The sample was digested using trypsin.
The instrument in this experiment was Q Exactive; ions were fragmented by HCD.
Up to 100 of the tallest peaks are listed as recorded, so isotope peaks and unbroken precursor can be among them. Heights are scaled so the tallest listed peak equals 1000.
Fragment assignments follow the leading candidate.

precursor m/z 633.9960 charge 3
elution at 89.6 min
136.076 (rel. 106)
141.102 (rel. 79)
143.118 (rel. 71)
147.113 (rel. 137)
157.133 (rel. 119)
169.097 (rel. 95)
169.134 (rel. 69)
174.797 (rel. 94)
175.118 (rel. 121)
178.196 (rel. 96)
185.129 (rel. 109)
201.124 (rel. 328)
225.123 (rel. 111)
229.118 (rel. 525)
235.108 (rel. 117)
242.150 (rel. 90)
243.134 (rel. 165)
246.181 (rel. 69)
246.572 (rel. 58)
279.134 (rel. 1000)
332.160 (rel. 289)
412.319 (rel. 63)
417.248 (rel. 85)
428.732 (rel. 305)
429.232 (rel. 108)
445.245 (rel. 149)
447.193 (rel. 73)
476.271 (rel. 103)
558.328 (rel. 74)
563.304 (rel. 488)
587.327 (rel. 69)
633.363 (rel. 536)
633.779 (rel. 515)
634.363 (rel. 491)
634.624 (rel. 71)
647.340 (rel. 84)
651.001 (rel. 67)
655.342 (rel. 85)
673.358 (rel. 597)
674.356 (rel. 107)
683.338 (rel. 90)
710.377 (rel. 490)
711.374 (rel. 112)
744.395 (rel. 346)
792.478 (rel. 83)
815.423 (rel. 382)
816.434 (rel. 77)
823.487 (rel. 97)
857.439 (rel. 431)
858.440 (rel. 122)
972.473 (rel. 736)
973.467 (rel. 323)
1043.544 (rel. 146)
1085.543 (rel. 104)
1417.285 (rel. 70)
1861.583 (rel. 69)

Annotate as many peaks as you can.
y1 = 147.113 | y2 = 246.181 | y4 = 476.271 | y5 = 563.304 | y6 = 710.377 | y7 = 857.439 | y8 = 972.473 | y9 = 1085.543 | b2 = 169.097 | b3 = 332.160 | b4 = 445.245 | b5 = 558.328 | b6 = 673.358 | b7 = 744.395 | b8 = 815.423 | b10 = 1043.544 | b6-H2O = 655.342 | a2 = 141.102 | a4 = 417.248 | internal AL-CO = 157.133 | internal AL = 185.129 | internal LD-CO = 201.124 | internal LD = 229.118 | internal AY = 235.108 | imm. Y = 136.076 | b6 iso1 = 674.356 | y6 iso1 = 711.374 | y7 iso1 = 858.440

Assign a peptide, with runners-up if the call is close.
PAYLLDAALDFFSTEVK (firm, 99%)

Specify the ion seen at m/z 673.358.
The ion at m/z 673.358 is b6, corresponding to the first 6 residues (PAYLLD), charge 1+.

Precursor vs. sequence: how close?
From the calculated m/z, 633.9961, an error of -0.2 ppm follows.

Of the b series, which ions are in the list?
b2, b3, b4, b5, b6, b7, b8 and b10.